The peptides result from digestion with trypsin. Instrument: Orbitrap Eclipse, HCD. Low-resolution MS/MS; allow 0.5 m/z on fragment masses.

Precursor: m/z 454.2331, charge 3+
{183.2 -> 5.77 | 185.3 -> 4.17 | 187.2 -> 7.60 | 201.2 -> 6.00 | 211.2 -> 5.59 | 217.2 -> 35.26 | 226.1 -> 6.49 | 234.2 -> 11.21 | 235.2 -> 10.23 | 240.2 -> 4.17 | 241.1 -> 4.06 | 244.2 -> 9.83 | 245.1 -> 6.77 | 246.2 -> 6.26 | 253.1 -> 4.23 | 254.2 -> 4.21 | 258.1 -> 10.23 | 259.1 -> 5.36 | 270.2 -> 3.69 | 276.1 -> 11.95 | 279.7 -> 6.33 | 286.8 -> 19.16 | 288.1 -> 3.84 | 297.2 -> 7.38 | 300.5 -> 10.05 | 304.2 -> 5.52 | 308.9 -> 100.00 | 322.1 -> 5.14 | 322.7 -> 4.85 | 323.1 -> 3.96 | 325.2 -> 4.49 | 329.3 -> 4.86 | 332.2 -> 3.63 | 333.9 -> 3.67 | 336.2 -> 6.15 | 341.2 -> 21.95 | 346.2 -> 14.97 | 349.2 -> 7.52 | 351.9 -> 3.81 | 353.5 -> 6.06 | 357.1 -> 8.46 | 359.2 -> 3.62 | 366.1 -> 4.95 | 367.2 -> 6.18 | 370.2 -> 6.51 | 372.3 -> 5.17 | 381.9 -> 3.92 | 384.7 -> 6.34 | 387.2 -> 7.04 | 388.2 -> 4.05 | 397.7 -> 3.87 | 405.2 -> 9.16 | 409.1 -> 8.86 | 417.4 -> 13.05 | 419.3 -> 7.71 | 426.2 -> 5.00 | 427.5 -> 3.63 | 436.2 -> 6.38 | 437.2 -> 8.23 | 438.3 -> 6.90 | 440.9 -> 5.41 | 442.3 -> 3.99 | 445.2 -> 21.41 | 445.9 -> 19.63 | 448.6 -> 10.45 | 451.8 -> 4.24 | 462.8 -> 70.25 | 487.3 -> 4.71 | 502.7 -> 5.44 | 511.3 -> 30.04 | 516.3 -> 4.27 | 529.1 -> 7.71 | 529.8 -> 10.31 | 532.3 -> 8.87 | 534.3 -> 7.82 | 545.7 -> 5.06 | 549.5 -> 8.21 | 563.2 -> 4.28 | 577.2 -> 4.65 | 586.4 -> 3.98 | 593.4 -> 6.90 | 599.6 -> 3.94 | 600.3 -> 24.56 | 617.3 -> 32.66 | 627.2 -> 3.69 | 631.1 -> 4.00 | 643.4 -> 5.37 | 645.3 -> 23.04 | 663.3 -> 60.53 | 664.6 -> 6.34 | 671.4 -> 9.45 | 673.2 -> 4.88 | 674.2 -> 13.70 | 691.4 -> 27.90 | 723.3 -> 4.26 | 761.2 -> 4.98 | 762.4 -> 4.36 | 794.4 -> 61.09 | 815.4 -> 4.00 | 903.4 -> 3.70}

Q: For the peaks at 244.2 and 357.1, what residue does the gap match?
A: The step is 112.9; leucine or isoleucine (L/I) has residue mass 113.1 and matches it.

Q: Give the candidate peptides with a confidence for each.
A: GWLSTQAAELER, 95%

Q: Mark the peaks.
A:
y(2): 304.2
y(3): 417.4
y(5): 617.3
y(7) 2+: 409.1
b(2): 244.2
b(3): 357.1
b(8): 815.4
y(5)-NH3: 600.3
y(6)-NH3: 671.4
p-H2O 3+: 448.6

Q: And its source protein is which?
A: Nestin (Nes, Q6P5H2), residues 124 to 135.

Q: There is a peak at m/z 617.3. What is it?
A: At m/z 617.3 the ion is y(5), which denotes the last 5 residues (AELER), charge 1+.

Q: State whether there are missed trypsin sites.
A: Zero.